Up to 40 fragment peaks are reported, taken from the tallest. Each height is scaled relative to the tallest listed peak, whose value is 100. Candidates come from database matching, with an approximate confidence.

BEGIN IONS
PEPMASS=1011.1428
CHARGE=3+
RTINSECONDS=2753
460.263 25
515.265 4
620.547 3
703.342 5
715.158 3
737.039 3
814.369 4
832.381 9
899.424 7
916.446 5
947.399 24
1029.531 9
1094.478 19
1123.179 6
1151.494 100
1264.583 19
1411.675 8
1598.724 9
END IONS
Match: ENIFANNLLFGNSGEFLGFDENEPTSR
Estimated probability: 0.90
Mods: none
Molecular formula: C134H195N35O46
Calculated monoisotopic mass: 3030.3995 Da
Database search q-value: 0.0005
Neutral mass: 3030.407 Da
Identified fragments: [(1151.49, "y10"), (947.40, "y8"), (1264.58, "y11"), (1094.48, "y9"), (1029.53, "b9"), (832.38, "y7"), (1411.68, "y12"), (899.42, "b8-NH3"), (703.34, "y6"), (916.45, "b8"), (814.37, "y7-H2O")]

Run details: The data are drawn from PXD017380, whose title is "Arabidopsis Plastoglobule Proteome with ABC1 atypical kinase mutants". The sample comes from Arabidopsis thaliana. Conditions of this sample: strain: Col-0; time: 2.5 weeks growth; medium: soil, 16 hour photoperiod. Protease used: trypsin. Spectra were acquired on Q Exactive.